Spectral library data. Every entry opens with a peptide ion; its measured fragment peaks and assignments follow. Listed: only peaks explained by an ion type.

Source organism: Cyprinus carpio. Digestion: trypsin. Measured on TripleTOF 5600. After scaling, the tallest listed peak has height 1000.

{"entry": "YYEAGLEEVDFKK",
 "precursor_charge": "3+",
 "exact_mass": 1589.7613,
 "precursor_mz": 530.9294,
 "mz": [120.080, 129.102, 136.077, 147.113, 299.137, 364.153, 422.273, 537.303, 623.815, 765.408, 876.435, 894.455, 1064.562, 1135.609, 1264.667],
 "h": [180, 425, 1000, 150, 613, 206, 195, 368, 239, 305, 147, 430, 181, 150, 62],
 "assignment": ["immonium F", "y1-H2O", "immonium Y", "y1", "a2", "internal-YEA", "y3", "y4", "y11-H2O 2+", "y6", "y7-H2O", "y7", "y9", "y10", "y11"]}
Estimated confidence: 99%